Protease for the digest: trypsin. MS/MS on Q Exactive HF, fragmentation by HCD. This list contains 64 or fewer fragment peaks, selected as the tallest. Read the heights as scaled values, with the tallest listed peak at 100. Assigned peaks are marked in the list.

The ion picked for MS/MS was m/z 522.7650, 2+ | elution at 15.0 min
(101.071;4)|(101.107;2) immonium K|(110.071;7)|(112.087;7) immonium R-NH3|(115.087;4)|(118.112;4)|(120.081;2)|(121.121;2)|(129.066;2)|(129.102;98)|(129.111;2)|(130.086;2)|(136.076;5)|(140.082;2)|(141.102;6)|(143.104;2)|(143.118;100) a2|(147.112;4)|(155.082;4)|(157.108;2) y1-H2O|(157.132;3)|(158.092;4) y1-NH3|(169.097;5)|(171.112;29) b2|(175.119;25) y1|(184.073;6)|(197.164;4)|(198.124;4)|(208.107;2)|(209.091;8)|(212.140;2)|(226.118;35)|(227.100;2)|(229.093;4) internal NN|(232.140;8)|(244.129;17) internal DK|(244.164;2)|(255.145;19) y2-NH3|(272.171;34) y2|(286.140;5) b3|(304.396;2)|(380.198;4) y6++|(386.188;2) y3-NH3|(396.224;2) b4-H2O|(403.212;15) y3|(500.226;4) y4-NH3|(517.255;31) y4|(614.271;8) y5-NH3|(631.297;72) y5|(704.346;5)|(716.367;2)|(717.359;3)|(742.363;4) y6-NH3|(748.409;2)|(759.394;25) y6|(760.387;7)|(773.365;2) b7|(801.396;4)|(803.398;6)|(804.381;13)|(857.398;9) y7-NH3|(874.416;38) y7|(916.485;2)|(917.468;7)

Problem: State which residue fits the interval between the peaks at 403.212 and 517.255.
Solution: A gap of 114.043 fits asparagine (N), residue mass 114.043.

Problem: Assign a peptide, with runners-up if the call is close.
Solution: GLDKNNMPR
Confidence: near certain, 99%

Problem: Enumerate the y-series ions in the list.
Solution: y1, y2, y3, y4, y5, y6 and y7.

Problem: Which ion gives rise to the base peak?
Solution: m/z 143.118 is due to a2, that is, the first 2 residues (GL), charge 1+, minus CO.